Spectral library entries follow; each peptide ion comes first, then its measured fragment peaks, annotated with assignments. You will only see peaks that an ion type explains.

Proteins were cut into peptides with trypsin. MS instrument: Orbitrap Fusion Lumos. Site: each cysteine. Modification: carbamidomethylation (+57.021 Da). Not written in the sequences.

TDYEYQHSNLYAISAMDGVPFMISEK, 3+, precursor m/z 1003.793
851.430 100 = y_7; 136.075 47 = imm. Y; 1251.533 36 = b_10; 376.169 34 = internal PFM; 245.128 25 = internal PF; 363.187 20 = y_3;
1007.526 18 = y_9; 476.271 15 = y_4; 1122.546 14 = y_10; 1414.591 14 = b_11; 607.311 12 = y_5; 1486.648 12 = b_12 13C;
489.256 10 = internal PFMI; 217.134 9 = internal PF-CO; 1223.531 8 = a_10; 1485.633 8 = b_12; 743.330 7 = b_12 2+; 1468.602 7 = b_12-NH3;
254.150 6 = internal GVP; 147.112 6 = y_1; 235.106 6 = internal YA; 120.080 5 = imm. F; 217.083 5 = b_2; 937.375 5 = b_7;
1138.446 5 = b_9; 129.102 5 = y_1-H2O; 276.155 5 = y_2; 189.086 4 = a_2; 304.096 4 = internal MDG; 734.315 4 = b_12-H2O 2+;
833.428 4 = y_7-H2O; 293.113 4 = internal YE; 247.075 3 = internal MD; 207.112 3 = internal YA-CO; 950.494 3 = y_8; 1120.428 3 = b_9-H2O;
104.052 3 = imm. M; 617.274 3 = b_10-H2O 2+
How sure: secure, 99%

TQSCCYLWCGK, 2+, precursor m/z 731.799
364.164 100 = y_3; 550.243 100 = y_4; 1233.482 77 = y_9; 230.113 71 = b_2; 663.329 41 = y_5; 826.389 35 = y_6;
986.420 35 = y_7; 204.134 34 = y_2; 1146.449 22 = y_8; 437.184 15 = internal CYL; 133.043 15 = imm. C(cam); 571.163 14 = internal SCCY;
317.145 13 = b_3; 484.131 13 = internal CCY; 408.099 12 = internal SCC; 597.217 10 = internal CCYL; 159.091 10 = imm. W; 129.102 10 = y_1-H2O;
1343.536 9 = y_10-H2O; 212.103 9 = b_2-H2O; 324.101 9 = internal CY; 147.113 8 = y_1; 321.068 8 = internal CC; 202.119 8 = a_2;
533.215 8 = y_4-NH3; 248.070 7 = internal SC; 346.152 7 = y_3-H2O; 213.086 6 = b_2-NH3; 1344.516 5 = y_10-NH3; 299.134 5 = b_3-H2O;
186.123 5 = y_2-H2O; 296.104 5 = internal CY-CO; 300.171 4 = internal LW; 623.266 4 = internal CYLW; 130.086 4 = y_1-NH3; 101.071 4 = imm. Q;
460.202 3 = internal LWC; 136.075 3 = imm. Y; 218.059 3 = internal CG; 895.341 3 = b_7-H2O
How sure: secure, 99%

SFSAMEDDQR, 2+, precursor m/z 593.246
207.112 100 = a_2; 951.381 90 = y_8; 303.177 51 = y_2; 793.313 49 = y_6; 662.272 33 = y_5; 864.349 32 = y_7;
235.107 25 = b_2; 304.129 21 = b_3-H2O; 533.230 15 = y_4; 120.081 11 = imm. F; 418.204 11 = y_3; 322.139 9 = b_3;
375.166 8 = b_4-H2O; 175.119 6 = y_1; 131.081 5 = internal SA-CO; 104.053 4 = imm. M; 644.257 4 = y_5-H2O; 159.076 4 = internal SA;
286.149 3 = y_2-NH3; 933.377 3 = y_8-H2O; 261.091 2 = internal ME; 393.177 1 = b_4; 776.284 1 = y_6-NH3; 217.098 1 = b_2-H2O;
285.167 1 = y_2-H2O; 290.117 1 = internal SAM; 272.106 1 = internal SAM-H2O
How sure: secure, 99%

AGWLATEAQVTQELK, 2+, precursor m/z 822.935
159.091 100 = imm. W; 315.144 84 = b_3; 1217.635 62 = y_11; 1146.595 54 = y_10; 618.344 45 = y_5; 916.507 36 = y_8;
1045.553 26 = y_9; 717.414 19 = y_6; 428.228 19 = b_4; 499.269 18 = b_5; 244.110 16 = internal GW; 845.469 16 = y_7;
1330.718 15 = y_12; 400.235 13 = a_4; 517.297 12 = y_4; 260.196 11 = y_2; 471.271 10 = a_5; 600.308 10 = b_6;
1199.627 10 = y_11-H2O; 147.113 9 = y_1; 272.177 9 = internal WL-CO; 228.134 9 = internal QV; 828.447 6 = y_7-NH3; 1200.607 6 = y_11-NH3;
200.103 6 = internal AQ; 300.169 6 = internal WL
How sure: secure, 99%